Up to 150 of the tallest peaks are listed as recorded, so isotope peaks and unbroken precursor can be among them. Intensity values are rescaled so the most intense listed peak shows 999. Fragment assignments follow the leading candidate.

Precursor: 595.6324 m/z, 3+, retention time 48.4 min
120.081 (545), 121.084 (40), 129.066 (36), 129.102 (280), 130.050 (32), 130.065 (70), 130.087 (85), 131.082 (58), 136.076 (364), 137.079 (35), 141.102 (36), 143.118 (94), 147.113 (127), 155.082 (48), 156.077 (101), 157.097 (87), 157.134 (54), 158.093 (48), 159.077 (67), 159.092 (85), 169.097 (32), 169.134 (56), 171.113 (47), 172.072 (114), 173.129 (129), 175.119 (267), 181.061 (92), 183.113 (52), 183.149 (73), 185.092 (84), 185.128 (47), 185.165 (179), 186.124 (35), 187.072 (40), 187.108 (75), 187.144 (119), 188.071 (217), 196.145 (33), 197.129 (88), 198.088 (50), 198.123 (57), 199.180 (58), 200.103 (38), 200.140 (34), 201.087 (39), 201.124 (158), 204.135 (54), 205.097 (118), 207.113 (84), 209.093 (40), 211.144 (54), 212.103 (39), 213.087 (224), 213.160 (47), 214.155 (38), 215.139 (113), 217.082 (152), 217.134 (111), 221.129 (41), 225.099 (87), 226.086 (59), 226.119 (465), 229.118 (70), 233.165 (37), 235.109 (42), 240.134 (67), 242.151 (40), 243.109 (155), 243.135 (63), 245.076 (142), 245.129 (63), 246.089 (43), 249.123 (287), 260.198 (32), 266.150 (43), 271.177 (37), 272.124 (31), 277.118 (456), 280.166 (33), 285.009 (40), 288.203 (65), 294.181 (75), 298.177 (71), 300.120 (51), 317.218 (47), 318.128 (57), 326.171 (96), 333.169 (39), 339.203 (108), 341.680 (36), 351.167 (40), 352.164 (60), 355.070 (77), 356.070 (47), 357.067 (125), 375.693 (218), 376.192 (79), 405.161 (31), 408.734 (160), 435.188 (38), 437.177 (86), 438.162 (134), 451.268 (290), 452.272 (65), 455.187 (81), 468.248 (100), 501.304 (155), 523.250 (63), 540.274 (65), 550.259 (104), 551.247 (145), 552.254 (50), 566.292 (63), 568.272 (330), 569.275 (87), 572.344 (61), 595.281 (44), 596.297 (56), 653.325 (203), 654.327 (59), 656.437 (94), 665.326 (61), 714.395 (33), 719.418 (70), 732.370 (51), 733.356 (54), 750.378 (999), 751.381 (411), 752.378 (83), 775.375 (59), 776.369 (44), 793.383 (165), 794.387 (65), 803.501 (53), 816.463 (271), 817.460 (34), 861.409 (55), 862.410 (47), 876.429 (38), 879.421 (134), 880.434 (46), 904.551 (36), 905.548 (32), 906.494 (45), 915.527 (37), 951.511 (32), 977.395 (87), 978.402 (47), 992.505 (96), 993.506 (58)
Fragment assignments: y6 = 750.378, y6 isotope = 751.381, imm. Y = 136.076, b5 = 568.272, y3 = 451.268, y1 = 175.119, y6 2+ = 375.693, y5 = 653.325, b7 = 793.383, b2 = 243.109, b5-NH3 = 551.247, y7 = 879.421, b4-NH3 = 438.162, internal IPQ = 339.203, b5-H2O = 550.259, internal PQLE = 468.248, internal PDI = 326.171, y8 = 992.505, b2-H2O = 225.099, b5 isotope = 569.275, b4-H2O = 437.177, y6 2nd isotope = 752.378, b4 = 455.187, y6 2+ isotope = 376.192, a5 = 540.274, y2 = 288.203, y3 isotope = 452.272, b7 isotope = 794.387, y4 = 566.292, b6 = 665.326, y5 isotope = 654.327, b7-H2O = 775.375, y8 isotope = 993.506, y7-H2O = 861.409, y6-NH3 = 733.356, internal PSD = 300.120, y6-H2O = 732.370, b5-NH3 isotope = 552.254, y1-NH3 = 158.093, y7-H2O isotope = 862.410, y2-NH3 = 271.177, imm. Y isotope = 137.079
Interpretation: QNPDIPQLEPSDYLR
Chance of being right: 99%
Precursor mass error: +0.7 ppm
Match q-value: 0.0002
Source protein: Peroxisomal bifunctional enzyme (Ehhadh, Q9DBM2)
Residues: 680-694
Precursor neutral mass: 1783.875 Da
Stretches of unproven order: Q1-N2, P3-D4

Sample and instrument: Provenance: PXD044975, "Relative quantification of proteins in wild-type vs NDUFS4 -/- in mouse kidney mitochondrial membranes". Taxonomy: Mus musculus. Recorded for this sample: material: kidney mitochondrial membranes; genotype: wild type; health: healthy; time: age 4-5 weeks. Peptides were generated by digestion with trypsin. Which instrument and fragmentation? Q Exactive HF and HCD.